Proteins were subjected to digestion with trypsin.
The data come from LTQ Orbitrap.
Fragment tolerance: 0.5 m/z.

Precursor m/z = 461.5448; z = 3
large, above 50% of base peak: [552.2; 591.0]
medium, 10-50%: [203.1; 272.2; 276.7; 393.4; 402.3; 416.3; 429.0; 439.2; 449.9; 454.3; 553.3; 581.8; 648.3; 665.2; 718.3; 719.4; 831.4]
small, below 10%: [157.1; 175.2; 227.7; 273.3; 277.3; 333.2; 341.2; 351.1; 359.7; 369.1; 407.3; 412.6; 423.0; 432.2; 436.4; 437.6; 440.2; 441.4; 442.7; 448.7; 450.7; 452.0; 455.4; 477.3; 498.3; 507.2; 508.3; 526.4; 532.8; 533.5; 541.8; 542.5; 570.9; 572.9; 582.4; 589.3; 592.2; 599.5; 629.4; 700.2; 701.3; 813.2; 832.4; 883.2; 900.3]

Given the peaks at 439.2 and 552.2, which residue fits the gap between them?
Spacing 113.0 -> leucine or isoleucine (L/I), residue mass 113.1.

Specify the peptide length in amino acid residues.
The peptide has 11 residues.

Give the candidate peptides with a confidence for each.
SDEKEEILS[+79.9663]PR
Probability: 99%
Close rivals: none

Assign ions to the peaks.
272.2 y2; 439.2 y3; 552.2 y4; 276.7 y4++; 333.2 y5++; 526.4 y8++; 591.0 y9++; 203.1 b2; 589.3 b5; 718.3 b6; 359.7 b6++; 831.4 b7; 416.3 b7++; 157.1 y1-H2O; 341.2 y3-H3PO4; 454.3 y4-H3PO4; 227.7 y4-H3PO4++; 477.3 y8-H3PO4++; 541.8 y9-H3PO4++; 581.8 y9-H2O++; 407.3 b7-H2O++; 507.2 b9-H3PO4++; 648.3 y10++ or y5-NH3; 429.0 prec-H3PO4+++; 440.2 y3 isotope; 455.4 y4-H3PO4 isotope; 553.3 y4 isotope; 719.4 b6 isotope; 832.4 b7 isotope